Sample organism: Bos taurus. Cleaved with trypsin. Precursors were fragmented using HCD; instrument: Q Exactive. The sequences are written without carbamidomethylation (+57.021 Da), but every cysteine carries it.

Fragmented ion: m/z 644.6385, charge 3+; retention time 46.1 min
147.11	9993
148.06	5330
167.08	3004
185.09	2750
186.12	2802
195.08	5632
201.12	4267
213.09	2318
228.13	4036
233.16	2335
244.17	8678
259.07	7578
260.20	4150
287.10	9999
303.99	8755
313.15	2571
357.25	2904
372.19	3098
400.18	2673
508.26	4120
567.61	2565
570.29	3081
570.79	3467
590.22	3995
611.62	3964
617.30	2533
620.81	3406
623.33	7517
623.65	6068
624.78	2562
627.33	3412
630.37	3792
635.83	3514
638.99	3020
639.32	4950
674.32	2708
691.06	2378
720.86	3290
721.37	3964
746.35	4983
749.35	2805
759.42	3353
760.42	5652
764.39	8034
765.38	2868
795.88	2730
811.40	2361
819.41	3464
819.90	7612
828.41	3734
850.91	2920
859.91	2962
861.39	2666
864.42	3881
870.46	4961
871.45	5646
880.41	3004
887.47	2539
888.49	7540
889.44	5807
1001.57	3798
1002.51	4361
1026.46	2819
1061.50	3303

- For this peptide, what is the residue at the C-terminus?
  Lysine, symbol K.

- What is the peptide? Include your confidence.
  * EM(ox)QSSLTHLDSNESPIK	0.99

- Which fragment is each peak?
  147.11 [y1+]; 213.09 [b2-CH4SO+]; 259.07 [b2-H2O+]; 260.20 [y2+]; 357.25 [y3+]; 570.29 [y10++]; 620.81 [y11++]; 720.86 [y13++]; 764.39 [y14++]; 819.41 [y15-H2O++]; 819.90 [y15-NH3++]; 828.41 [y15++]; 889.44 [y8+]; 1002.51 [y9+]; 1026.46 [b9-NH3+]

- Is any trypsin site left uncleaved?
  Missed sites: 0.

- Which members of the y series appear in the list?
  y1, y2, y3, y8, y9, y10, y11, y13, y14 and y15.

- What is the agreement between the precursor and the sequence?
  The calculated m/z equals 644.6387; accordingly, the error equals -0.3 ppm.

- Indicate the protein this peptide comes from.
  BRCA1-A complex subunit RAP80 (UIMC1, G3N0S0), residues 669 to 685.